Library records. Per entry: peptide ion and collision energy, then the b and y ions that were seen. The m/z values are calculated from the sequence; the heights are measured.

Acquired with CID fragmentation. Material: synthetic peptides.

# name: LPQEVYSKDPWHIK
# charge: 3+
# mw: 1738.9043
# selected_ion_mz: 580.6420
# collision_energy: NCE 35
	199.132: 0.88 "y3^2"
	211.144: 3.67 "b2"
	260.197: 3.92 "y2"
	292.171: 0.40 "y4^2"
	339.203: 3.08 "b3"
	340.698: 31.83 "y5^2"
	397.256: 3.67 "y3"
	398.211: 15.08 "y6^2"
	462.259: 6.35 "y7^2"
	468.245: 7.39 "b4"
	473.256: 6.30 "b8^2"
	530.769: 86.18 "b9^2"
	567.314: 7.99 "b5"
	583.335: 0.32 "y4"
	587.306: 3.08 "y9^2"
	636.840: 11.66 "y10^2"
	672.335: 2.49 "b11^2"
	680.388: 73.87 "y5"
	701.362: 29.23 "y11^2"
	730.377: 11.84 "b6"
	740.865: 28.25 "b12^2"
	765.391: 81.41 "y12^2"
	795.415: 20.83 "y6"
	797.407: 59.51 "b13^2"
	813.917: 100.00 "y13^2"
	817.409: 2.74 "b7"
	923.510: 1.24 "y7"
	945.504: 5.61 "b8"
	1010.542: 2.40 "y8"
	1060.531: 7.40 "b9"
	1157.584: 0.30 "b10"
	1173.605: 0.79 "y9"
	1272.674: 0.82 "y10"
	1343.663: 0.22 "b11"
END

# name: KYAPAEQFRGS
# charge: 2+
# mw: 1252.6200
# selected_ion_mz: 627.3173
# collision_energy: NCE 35
	266.150: 1.21 "b5^2"
	292.166: 4.79 "b2"
	319.172: 1.80 "y3"
	362.175: 0.55 "y6^2"
	363.203: 10.33 "b3"
	394.701: 0.73 "b7^2"
	446.220: 22.36 "y8^2"
	460.255: 2.61 "b4"
	466.241: 5.57 "y4"
	468.235: 2.66 "b8^2"
	481.738: 13.18 "y9^2"
	531.293: 9.00 "b5"
	546.285: 9.04 "b9^2"
	563.270: 11.49 "y10^2"
	574.796: 100.00 "b10^2"
	594.299: 18.47 "y5"
	660.335: 6.43 "b6"
	723.342: 14.60 "y6"
	788.394: 4.95 "b7"
	794.379: 17.31 "y7"
	891.432: 68.26 "y8"
	935.462: 1.10 "b8"
	962.469: 36.82 "y9"
	1091.563: 0.88 "b9"
	1125.532: 27.71 "y10"
	1148.585: 1.57 "b10"
END

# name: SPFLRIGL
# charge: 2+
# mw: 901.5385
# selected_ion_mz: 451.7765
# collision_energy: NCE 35
	132.102: 1.92 "y1"
	185.092: 19.09 "b2"
	189.123: 7.14 "y2"
	286.200: 0.63 "y5^2"
	301.176: 1.96 "b5^2"
	302.207: 8.11 "y3"
	332.160: 21.22 "b3"
	357.719: 5.99 "b6^2"
	359.734: 83.84 "y6^2"
	386.229: 19.46 "b7^2"
	408.261: 100.00 "y7^2"
	445.245: 7.08 "b4"
	458.309: 41.16 "y4"
	571.393: 53.32 "y5"
	601.346: 17.81 "b5"
	714.430: 12.94 "b6"
	718.461: 88.87 "y6"
	771.451: 8.14 "b7"
	815.514: 1.54 "y7"
END

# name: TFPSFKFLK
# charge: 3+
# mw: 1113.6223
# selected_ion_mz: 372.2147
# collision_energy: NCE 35
	147.113: 0.18 "y1"
	204.136: 0.14 "y3^2"
	249.123: 10.23 "b2"
	260.197: 0.08 "y2"
	268.184: 0.04 "y4^2"
	341.718: 0.12 "y5^2"
	346.176: 0.06 "b3"
	385.234: 0.26 "y6^2"
	407.265: 0.26 "y3"
	428.224: 0.01 "b7^2"
	433.760: 100.00 "y7^2"
	484.766: 0.12 "b8^2"
	507.295: 7.64 "y8^2"
	535.360: 0.10 "y4"
	580.277: 0.04 "b5"
	682.429: 0.41 "y5"
	708.372: 0.01 "b6"
	769.461: 0.30 "y6"
	855.440: 0.03 "b7"
	866.513: 0.01 "y7"
END

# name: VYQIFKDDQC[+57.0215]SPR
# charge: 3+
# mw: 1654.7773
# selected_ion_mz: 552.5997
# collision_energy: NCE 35
	175.119: 0.31 "y1"
	180.106: 0.10 "y3^2"
	260.121: 0.58 "y4^2"
	263.139: 11.74 "b2"
	272.172: 0.92 "y2"
	324.150: 0.67 "y5^2"
	359.204: 3.48 "y3"
	381.664: 0.53 "y6^2"
	391.198: 12.24 "b3"
	439.177: 0.97 "y7^2"
	447.740: 0.54 "b7^2"
	503.225: 5.66 "y8^2"
	504.282: 5.98 "b4"
	505.253: 2.66 "b8^2"
	519.234: 8.86 "y4"
	569.282: 3.16 "b9^2"
	576.759: 18.86 "y9^2"
	633.301: 31.79 "y10^2"
	647.293: 1.59 "y5"
	649.298: 2.24 "b10^2"
	651.350: 1.93 "b5"
	692.814: 0.34 "b11^2"
	697.330: 100.00 "y11^2"
	741.340: 0.14 "b12^2"
	762.320: 0.81 "y6"
	778.862: 5.52 "y12^2"
	779.445: 6.24 "b6"
	877.347: 1.11 "y7"
	894.472: 0.32 "b7"
	1005.442: 0.09 "y8"
	1009.499: 0.51 "b8"
	1137.557: 0.29 "b9"
	1152.510: 0.06 "y9"
END

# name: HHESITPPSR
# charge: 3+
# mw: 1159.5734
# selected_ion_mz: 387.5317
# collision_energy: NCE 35
	138.066: 0.05 "b2^2"
	175.119: 0.25 "y1"
	180.106: 0.29 "y3^2"
	202.587: 0.16 "b3^2"
	228.632: 42.02 "y4^2"
	246.104: 1.53 "b4^2"
	262.151: 0.21 "y2"
	275.125: 0.88 "b2"
	279.156: 31.40 "y5^2"
	302.646: 11.13 "b5^2"
	335.698: 2.33 "y6^2"
	353.169: 100.00 "b6^2"
	359.204: 13.71 "y3"
	401.696: 2.17 "b7^2"
	404.168: 0.51 "b3"
	443.735: 0.41 "y8^2"
	450.222: 0.15 "b8^2"
	456.257: 72.31 "y4"
	491.200: 5.70 "b4"
	493.738: 0.11 "b9^2"
	512.265: 0.44 "y9^2"
	557.304: 17.05 "y5"
	604.284: 16.14 "b5"
	670.388: 0.37 "y6"
	705.331: 11.56 "b6"
	757.420: 0.03 "y7"
	899.437: 0.03 "b8"
END

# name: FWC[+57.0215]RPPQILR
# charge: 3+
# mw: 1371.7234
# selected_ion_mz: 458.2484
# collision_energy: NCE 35
	175.119: 7.71 "y1"
	201.147: 1.01 "y3^2"
	265.176: 0.03 "y4^2"
	288.203: 0.33 "y2"
	313.703: 0.20 "y5^2"
	325.647: 0.37 "b4^2"
	334.155: 22.01 "b2"
	362.229: 0.81 "y6^2"
	374.173: 0.65 "b5^2"
	401.287: 0.99 "y3"
	422.700: 0.44 "b6^2"
	440.280: 9.73 "y7^2"
	486.729: 0.64 "b7^2"
	494.186: 1.89 "b3"
	520.295: 100.00 "y8^2"
	529.346: 0.51 "y4"
	543.271: 0.46 "b8^2"
	599.813: 0.27 "b9^2"
	613.335: 18.38 "y9^2"
	626.398: 0.49 "y5"
	650.287: 0.32 "b4"
	723.451: 0.65 "y6"
	747.340: 0.06 "b5"
	972.451: 0.04 "b7"
	1039.583: 0.02 "y8"
	1085.535: 0.01 "b8"
END

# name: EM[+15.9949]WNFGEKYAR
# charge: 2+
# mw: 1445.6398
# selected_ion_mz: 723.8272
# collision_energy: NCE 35
	246.156: 16.94 "y2"
	277.085: 11.37 "b2"
	333.682: 2.06 "y5^2"
	362.193: 1.06 "y6^2"
	409.219: 47.53 "y3"
	463.165: 8.82 "b3"
	492.749: 8.34 "y8^2"
	537.314: 100.00 "y4"
	577.208: 25.59 "b4"
	585.788: 81.93 "y9^2"
	601.253: 13.88 "b9^2"
	636.771: 3.67 "b10^2"
	659.306: 49.83 "y10^2"
	666.357: 18.84 "y5"
	781.297: 1.61 "b6"
	870.447: 66.94 "y7"
	910.340: 12.16 "b7"
	984.490: 47.02 "y8"
	1038.435: 3.71 "b8"
	1170.569: 69.38 "y9"
	1201.498: 7.62 "b9"
	1272.535: 9.17 "b10"
	1317.604: 1.41 "y10"
END

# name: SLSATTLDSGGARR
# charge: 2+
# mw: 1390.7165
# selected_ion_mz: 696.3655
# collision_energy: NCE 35
	201.123: 0.82 "b2"
	288.155: 1.69 "b3"
	331.220: 0.73 "y2"
	359.193: 2.22 "b4"
	402.257: 0.73 "y3"
	416.225: 0.91 "y8^2"
	459.279: 0.84 "y4"
	460.240: 2.53 "b5"
	466.749: 2.52 "y9^2"
	516.300: 2.86 "y5"
	517.273: 4.25 "y10^2"
	552.791: 2.75 "y11^2"
	561.288: 4.86 "b6"
	596.307: 7.89 "y12^2"
	603.332: 100.00 "y6"
	609.310: 0.78 "b13^2"
	652.849: 2.11 "y13^2"
	674.372: 15.31 "b7"
	718.359: 3.74 "y7"
	789.399: 15.65 "b8"
	831.443: 1.87 "y8"
	876.431: 0.73 "b9"
	932.491: 2.24 "y9"
	933.452: 1.02 "b10"
	990.474: 0.53 "b11"
	1033.538: 1.62 "y10"
	1061.511: 0.34 "b12"
	1104.576: 0.69 "y11"
	1191.608: 1.18 "y12"
	1217.612: 9.94 "b13"
	1304.692: 0.01 "y13"
END

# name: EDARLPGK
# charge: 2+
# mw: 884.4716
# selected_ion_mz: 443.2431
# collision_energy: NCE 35
	147.113: 4.32 "y1"
	204.134: 2.32 "y2"
	245.077: 1.64 "b2"
	285.690: 1.03 "y5^2"
	293.153: 0.46 "b5^2"
	301.187: 12.71 "y3"
	316.114: 0.34 "b3"
	321.208: 100.00 "y6^2"
	370.190: 2.67 "b7^2"
	378.722: 12.41 "y7^2"
	414.271: 7.87 "y4"
	472.215: 2.91 "b4"
	570.372: 2.88 "y5"
	585.299: 11.23 "b5"
	641.409: 7.81 "y6"
	682.352: 1.67 "b6"
	739.373: 10.39 "b7"
	756.436: 2.04 "y7"
END

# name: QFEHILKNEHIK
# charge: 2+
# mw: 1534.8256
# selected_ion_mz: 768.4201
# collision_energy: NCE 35
	260.197: 8.22 "y2"
	276.134: 4.22 "b2"
	397.256: 15.38 "y3"
	405.177: 2.99 "b3"
	441.264: 0.41 "y7^2"
	526.298: 19.93 "y4"
	542.236: 6.48 "b4"
	566.335: 23.82 "y9^2"
	630.857: 31.13 "y10^2"
	640.341: 53.96 "y5"
	655.320: 27.27 "b5"
	695.367: 100.00 "b11^2"
	704.391: 30.37 "y11^2"
	768.404: 0.69 "b6"
	768.436: 0.69 "y6"
	881.520: 59.67 "y7"
	896.499: 4.12 "b7"
	994.604: 22.09 "y8"
	1010.542: 1.54 "b8"
	1131.663: 22.09 "y9"
	1139.584: 7.70 "b9"
	1260.706: 9.16 "y10"
	1276.643: 6.01 "b10"
	1389.727: 2.79 "b11"
	1407.774: 2.26 "y11"
END